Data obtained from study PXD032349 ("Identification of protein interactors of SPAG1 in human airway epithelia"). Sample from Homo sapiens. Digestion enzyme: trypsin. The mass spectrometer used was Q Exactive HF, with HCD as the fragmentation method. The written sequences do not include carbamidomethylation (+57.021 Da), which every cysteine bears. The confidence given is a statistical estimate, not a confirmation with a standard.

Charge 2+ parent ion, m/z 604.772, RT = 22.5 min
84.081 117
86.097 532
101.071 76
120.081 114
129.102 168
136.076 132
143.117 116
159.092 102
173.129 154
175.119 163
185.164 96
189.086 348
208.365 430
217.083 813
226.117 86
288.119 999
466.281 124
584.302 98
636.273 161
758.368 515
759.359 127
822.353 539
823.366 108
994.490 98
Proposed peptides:
1. SEAVWENM(ox)AR | 99%
Theoretical neutral mass: 1207.5292 Da | Source protein: Intraflagellar transport protein 140 homolog (IFT140, Q96RY7) | Order taken from the database: S1-E2, E6-A9
What each peak is: 175.119 -> y1 | 636.273 -> y5 | 822.353 -> y6 | 217.083 -> b2 | 288.119 -> b3 | 189.086 -> a2 | 159.092 -> imm(W)